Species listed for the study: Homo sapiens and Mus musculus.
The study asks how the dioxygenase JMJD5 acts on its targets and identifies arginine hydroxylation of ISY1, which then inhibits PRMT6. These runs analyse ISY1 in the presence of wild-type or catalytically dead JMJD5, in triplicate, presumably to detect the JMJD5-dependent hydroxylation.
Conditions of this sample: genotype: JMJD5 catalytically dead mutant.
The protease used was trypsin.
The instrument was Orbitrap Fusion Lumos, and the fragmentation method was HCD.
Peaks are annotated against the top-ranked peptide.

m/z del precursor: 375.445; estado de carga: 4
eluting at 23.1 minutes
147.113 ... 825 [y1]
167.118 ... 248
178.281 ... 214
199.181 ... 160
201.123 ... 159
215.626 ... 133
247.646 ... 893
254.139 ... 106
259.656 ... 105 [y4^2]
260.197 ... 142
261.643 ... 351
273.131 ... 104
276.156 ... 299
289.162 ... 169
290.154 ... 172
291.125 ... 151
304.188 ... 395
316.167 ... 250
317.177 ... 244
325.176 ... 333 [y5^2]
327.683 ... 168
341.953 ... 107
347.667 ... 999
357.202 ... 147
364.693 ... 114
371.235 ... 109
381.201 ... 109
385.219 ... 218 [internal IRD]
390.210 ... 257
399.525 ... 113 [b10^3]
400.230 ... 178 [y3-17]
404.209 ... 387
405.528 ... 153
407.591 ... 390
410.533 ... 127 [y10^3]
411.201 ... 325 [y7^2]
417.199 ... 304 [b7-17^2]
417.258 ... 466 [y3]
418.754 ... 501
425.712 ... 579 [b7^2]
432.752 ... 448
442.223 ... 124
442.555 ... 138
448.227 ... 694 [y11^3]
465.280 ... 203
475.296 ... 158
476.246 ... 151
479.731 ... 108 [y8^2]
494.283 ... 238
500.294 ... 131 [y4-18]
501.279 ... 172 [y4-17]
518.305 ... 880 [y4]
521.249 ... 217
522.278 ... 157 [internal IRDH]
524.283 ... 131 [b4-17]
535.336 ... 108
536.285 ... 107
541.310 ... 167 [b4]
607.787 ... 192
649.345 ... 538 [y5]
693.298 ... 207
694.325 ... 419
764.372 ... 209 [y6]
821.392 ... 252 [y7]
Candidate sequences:
  (carb)-IIRDHGDMTNRK (85%)
Monoisotopic mass: 1497.7470 Da
Intensity explained: 40%
Bond coverage: 10 of 11
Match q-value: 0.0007
Neutral mass: 1497.751 Da
Residues whose order the peaks leave open: R3-D4